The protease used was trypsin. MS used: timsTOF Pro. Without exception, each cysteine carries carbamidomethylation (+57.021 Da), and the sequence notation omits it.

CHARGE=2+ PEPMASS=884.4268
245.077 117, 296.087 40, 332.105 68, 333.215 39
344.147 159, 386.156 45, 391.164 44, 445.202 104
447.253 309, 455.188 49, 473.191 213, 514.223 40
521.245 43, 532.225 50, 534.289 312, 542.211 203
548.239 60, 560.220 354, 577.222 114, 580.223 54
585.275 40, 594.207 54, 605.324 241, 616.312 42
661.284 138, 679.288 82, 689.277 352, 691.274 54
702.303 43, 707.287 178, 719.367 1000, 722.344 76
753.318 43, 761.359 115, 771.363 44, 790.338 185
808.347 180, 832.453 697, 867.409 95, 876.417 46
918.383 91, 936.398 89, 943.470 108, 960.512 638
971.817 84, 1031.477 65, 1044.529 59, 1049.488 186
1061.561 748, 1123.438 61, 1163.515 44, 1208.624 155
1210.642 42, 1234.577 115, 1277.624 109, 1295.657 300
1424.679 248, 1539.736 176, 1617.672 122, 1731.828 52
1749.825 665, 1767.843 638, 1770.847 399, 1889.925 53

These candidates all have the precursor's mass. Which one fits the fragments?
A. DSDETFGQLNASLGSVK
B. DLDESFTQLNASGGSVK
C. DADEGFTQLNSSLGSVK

It is B, DLDESFTQLNASGGSVK. Matched ions (b and y): 1 for A, 21 for B and 1 for C.

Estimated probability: 99%
Assigned peaks: {"245.08": "int(DE)", "333.22": "y3+", "344.15": "b3+", "447.25": "y5+", "473.19": "b4+", "532.23": "a5+", "534.29": "y6+", "542.21": "b5-H2O+", "560.22": "b5+", "605.32": "y7+", "689.28": "b6-H2O+", "707.29": "b6+", "719.37": "y8+", "761.36": "y15-H2O++", "790.34": "b7-H2O+", "808.35": "b7+", "832.45": "y9+", "918.38": "b8-H2O+", "936.40": "b8+", "943.47": "y10-NH3+", "960.51": "y10+", "1031.48": "b9-H2O+", "1044.53": "y11-NH3+", "1049.49": "b9+", "1061.56": "y11+", "1163.52": "b10+", "1208.62": "y12+", "1234.58": "b11+", "1277.62": "y13-H2O+", "1295.66": "y13+", "1424.68": "y14+", "1539.74": "y15+", "1767.84": "prec+"}